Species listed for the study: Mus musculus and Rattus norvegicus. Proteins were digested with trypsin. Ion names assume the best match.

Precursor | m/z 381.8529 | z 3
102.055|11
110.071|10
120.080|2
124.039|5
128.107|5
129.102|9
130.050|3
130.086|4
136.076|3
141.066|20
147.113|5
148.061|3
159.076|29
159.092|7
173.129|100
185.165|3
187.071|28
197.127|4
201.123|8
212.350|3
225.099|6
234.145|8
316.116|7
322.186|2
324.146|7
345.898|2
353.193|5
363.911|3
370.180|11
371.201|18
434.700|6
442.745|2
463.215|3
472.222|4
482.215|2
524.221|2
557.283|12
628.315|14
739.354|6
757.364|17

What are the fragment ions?
147.11 = y1; 234.15 = y2; 371.20 = y3; 557.28 = y4; 628.32 = y5; 757.36 = y6; 472.22 = y8++; 201.12 = b2; 129.10 = y1-H2O; 130.09 = y1-NH3; 353.19 = y3-H2O; 739.35 = y6-H2O; 370.18 = y6-H2O++; 434.70 = y7-H2O++; 463.22 = y8-H2O++; 173.13 = a2; 159.08 = internal-GE-CO; 187.07 = internal-GE; 225.10 = internal-HS; 316.12 = internal-GEE; 324.15 = internal-WH; 482.22 = internal-AWHS; 102.06 = imm(E); 110.07 = imm(H); 159.09 = imm(W)

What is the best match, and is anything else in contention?
#1 SLGEEAWHSK	secure

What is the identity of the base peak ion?
The identity of the m/z 173.129 peak is a2: the first 2 residues (SL), charge 1+, minus CO.

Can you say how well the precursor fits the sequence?
Referenced to the computed m/z of 381.8525, the error is +1.1 ppm.

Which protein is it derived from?
Neural cell adhesion molecule 1 (Ncam1, P13596, Rattus norvegicus), residues 550 to 559.